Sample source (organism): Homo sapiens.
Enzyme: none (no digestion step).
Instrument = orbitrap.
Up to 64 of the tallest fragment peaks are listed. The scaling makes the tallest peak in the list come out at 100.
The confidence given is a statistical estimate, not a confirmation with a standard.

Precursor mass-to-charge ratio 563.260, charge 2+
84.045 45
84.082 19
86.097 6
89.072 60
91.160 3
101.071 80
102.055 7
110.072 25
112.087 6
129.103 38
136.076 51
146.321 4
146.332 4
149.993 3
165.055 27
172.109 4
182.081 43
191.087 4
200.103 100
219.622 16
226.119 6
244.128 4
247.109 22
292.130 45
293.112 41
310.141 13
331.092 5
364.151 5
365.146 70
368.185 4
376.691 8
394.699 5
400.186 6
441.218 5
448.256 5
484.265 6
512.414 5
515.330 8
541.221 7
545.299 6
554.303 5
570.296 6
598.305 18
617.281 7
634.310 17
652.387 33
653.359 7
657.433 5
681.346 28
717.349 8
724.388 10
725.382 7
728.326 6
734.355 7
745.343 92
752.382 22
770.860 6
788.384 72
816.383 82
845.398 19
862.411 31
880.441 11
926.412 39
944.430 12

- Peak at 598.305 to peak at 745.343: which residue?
  Peak-to-peak difference 147.038; matches methionine (M) with oxidation, residue mass 147.035.

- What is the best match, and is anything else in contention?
  1. AQQRNM[Oxidation]AQY (0.99)

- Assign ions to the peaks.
  182.08 (y1); 310.14 (y2); 926.41 (y7); 200.10 (b2); 484.27 (b4); 598.31 (b5); 745.34 (b6); 816.38 (b7); 944.43 (b8); 292.13 (y2-H2O); 293.11 (y2-NH3); 364.15 (y3-NH3); 734.36 (y6-CH4SO); 681.35 (b6-CH4SO); 728.33 (b6-NH3); 752.38 (b7-CH4SO); 400.19 (b7-NH3(2+)); 880.44 (b8-CH4SO); 172.11 (a2); 717.35 (a6); 788.38 (a7); 84.05 (immonium Q-NH3); 101.07 (immonium Q); 112.09 (immonium R-NH3); 136.08 (immonium Y)

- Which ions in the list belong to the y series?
  y1, y2 and y7.

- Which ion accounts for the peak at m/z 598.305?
  The peak at m/z 598.305 is assigned to b5, which represents the first 5 residues (AQQRN), charge 1+.

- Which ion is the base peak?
  The peak at m/z 200.103 is b2: the first 2 residues (AQ), charge 1+.